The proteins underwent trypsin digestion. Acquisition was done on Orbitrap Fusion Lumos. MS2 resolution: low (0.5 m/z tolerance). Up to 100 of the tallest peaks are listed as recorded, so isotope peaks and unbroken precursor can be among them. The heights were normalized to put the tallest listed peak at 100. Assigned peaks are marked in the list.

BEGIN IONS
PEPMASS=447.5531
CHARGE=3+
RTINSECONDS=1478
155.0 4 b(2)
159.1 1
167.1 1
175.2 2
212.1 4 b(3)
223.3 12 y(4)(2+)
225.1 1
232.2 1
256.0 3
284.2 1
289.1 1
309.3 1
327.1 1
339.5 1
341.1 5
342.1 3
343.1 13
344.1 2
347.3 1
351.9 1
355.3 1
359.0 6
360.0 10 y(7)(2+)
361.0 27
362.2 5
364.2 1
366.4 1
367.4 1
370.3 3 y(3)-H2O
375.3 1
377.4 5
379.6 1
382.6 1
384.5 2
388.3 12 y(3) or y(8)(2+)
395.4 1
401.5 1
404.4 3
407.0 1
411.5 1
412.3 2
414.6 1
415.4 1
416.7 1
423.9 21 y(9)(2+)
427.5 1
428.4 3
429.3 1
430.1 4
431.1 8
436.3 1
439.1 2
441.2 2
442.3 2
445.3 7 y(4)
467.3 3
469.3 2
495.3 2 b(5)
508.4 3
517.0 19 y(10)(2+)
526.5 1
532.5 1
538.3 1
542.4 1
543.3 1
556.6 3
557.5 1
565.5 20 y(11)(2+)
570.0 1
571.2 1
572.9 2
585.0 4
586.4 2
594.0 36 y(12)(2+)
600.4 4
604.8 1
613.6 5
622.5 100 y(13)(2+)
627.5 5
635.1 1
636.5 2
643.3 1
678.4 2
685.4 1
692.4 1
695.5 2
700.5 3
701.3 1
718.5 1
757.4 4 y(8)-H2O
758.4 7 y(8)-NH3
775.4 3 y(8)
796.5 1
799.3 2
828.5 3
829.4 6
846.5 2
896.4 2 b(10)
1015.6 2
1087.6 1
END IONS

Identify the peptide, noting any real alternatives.
PGGPWAGTGDGRGR
Conf.: 99%

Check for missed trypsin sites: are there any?
1 left uncut: after R12.

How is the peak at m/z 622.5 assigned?
m/z 622.5 corresponds to y(13)(2+), i.e. the last 13 residues (GGPWAGTGDGRGR), charge 2+.

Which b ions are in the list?
b2, b3, b5 and b10.